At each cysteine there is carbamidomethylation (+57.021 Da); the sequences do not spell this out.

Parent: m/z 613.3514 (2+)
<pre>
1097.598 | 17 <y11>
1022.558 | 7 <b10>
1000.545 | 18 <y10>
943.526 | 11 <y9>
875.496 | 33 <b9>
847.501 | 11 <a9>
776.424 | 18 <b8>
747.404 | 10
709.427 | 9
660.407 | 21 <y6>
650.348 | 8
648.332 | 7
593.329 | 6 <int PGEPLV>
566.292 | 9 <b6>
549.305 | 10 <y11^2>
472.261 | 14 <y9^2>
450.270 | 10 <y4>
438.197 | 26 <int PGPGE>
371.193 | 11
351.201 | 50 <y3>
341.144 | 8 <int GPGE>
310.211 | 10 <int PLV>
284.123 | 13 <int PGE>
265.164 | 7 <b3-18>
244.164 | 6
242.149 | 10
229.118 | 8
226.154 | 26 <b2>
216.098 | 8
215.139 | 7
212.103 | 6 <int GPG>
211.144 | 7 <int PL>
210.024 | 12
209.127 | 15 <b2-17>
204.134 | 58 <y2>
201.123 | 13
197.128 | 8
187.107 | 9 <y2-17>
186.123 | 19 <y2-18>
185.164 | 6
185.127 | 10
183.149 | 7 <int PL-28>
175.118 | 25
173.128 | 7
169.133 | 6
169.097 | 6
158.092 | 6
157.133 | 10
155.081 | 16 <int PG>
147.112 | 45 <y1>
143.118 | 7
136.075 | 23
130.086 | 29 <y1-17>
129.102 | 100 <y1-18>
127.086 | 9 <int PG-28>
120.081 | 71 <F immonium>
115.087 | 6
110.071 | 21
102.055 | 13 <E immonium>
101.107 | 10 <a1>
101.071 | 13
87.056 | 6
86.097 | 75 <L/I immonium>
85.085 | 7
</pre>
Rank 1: KPGPGEPLVFGK 0.99
Molecular formula: C58H92N14O15
Monoisotopic mass: 1224.6867 Da
Mass error: +1.3 ppm
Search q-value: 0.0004
Species: Homo sapiens
Neutral mass: 1224.688 Da
Stretches of unproven order: P4-E6, P7-L8

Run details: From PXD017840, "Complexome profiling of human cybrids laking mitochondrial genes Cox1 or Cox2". Species: Homo sapiens. Sample conditions: run type: fraction series; strain: 143B osteosarcoma-derived cybrid; genotype: lacking mitochondrial MT-CO1 (Cox1); extract: blue-native gel slice, in-gel tryptic digest; fraction: 31. Proteins were digested with trypsin. The instrument in this experiment was Q Exactive; ions were fragmented by HCD.